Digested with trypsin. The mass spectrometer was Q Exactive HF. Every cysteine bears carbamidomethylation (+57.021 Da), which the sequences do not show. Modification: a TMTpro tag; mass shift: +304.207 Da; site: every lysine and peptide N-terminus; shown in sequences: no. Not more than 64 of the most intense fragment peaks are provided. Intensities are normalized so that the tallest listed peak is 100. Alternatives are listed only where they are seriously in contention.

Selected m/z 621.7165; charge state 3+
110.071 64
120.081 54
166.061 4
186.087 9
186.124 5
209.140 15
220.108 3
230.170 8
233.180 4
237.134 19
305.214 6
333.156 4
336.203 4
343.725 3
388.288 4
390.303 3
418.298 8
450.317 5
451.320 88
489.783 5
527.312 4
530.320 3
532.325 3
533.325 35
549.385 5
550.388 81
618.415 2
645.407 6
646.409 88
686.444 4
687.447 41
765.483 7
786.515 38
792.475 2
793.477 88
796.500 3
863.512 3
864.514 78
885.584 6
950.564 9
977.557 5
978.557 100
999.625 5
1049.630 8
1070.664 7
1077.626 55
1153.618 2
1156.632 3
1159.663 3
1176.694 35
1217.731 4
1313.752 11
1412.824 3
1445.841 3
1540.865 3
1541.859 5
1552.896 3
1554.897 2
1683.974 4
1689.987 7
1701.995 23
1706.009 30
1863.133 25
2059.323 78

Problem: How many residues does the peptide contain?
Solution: It contains 11 residues.

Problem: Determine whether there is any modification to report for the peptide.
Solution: No modification to report.

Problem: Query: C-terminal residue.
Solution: Lysine [K].

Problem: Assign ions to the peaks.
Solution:
  451.32 y1
  550.39 y2
  687.45 y3
  786.52 y4
  885.58 y5
  999.63 y6
  1070.66 y7
  1217.73 y8
  1445.84 y10
  418.30 b1
  533.33 b2
  646.41 b3
  793.48 b4
  864.51 b5
  978.56 b6
  1077.63 b7
  1176.69 b8
  1313.75 b9
  1412.82 b10
  1159.66 b8-NH3
  390.30 a1
  618.42 a3
  765.48 a4
  950.56 a6
  1049.63 a7
  1863.13 precursor
  186.09 AN internal
  209.14 VH-CO internal
  237.13 VH internal
  333.16 FAN internal
  336.20 VVH internal
  110.07 imm(H)
  120.08 imm(F)
  305.21 whole tag

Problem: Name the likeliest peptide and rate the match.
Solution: LDLFANVVHVK, almost certain, 99%